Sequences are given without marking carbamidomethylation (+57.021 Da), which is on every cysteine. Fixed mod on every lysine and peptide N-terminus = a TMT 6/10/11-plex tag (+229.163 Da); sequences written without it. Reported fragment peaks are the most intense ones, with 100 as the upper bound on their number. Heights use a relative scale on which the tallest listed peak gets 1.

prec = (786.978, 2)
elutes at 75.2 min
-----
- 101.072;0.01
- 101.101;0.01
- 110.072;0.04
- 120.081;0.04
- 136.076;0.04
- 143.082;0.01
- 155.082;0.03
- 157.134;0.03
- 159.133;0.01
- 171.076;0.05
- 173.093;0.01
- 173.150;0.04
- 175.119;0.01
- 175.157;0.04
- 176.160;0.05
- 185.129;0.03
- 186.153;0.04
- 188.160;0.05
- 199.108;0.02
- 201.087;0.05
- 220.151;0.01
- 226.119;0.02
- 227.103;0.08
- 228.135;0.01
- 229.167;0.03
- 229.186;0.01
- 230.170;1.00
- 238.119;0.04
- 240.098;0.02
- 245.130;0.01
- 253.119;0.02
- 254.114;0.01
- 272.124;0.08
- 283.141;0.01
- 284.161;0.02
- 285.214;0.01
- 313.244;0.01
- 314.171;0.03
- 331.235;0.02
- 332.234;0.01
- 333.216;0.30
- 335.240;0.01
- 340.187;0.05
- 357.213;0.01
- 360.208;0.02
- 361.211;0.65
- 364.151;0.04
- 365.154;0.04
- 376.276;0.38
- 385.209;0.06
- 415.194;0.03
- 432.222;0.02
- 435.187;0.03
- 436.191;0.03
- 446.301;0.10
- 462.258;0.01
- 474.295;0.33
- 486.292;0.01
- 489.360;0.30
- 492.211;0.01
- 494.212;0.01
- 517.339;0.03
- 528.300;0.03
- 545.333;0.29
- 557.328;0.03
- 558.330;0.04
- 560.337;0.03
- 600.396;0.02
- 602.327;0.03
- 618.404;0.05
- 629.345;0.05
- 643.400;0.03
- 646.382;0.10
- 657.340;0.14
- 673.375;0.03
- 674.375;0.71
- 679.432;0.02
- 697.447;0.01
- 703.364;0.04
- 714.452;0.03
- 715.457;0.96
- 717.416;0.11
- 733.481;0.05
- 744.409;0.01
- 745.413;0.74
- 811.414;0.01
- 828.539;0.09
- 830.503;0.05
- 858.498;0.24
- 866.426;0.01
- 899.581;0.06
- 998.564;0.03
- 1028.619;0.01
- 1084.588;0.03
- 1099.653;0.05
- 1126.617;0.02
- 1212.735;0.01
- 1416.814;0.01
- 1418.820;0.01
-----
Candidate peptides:
- MIAEAIPELK (secure, 99%)
Chemical formula: C66[13C]8H127N13[15N]2O19S | Backbone bonds with an ion: 9 of 9 | Protein's organism: Mus musculus | Precursor neutral mass: 1571.941 Da | Order not shown by the fragments: none
Matched peaks:
ion	m/z
internal-IA-CO	157.13
internal-AE-CO	173.09
internal-IA	185.13
internal-PE-CO	199.11
internal-AE	201.09
internal-PE	227.10
cleaved tag	230.17
internal-AEA-H2O	254.11
internal-AEA	272.12
internal-IAE	314.17
a1	333.22
internal-IPE	340.19
b1	361.21
y1	376.28
internal-IAEA	385.21
a2	446.30
b2	474.30
y2	489.36
a3	517.34
b3	545.33
y3-H2O	600.40
y3	618.40
a4	646.38
b4	674.38
y4-H2O	697.45
y4	715.46
a5	717.42
b5	745.41
y5	828.54
a6	830.50
b6	858.50
y6	899.58
y7	1028.62
b8	1084.59
y8	1099.65
y9	1212.74

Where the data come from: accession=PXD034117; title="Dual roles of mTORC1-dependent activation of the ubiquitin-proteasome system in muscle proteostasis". The sample was taken from Mus musculus. Conditions of this sample: material: skeletal muscle. The proteins underwent trypsin digestion. MS used: Q Exactive HF.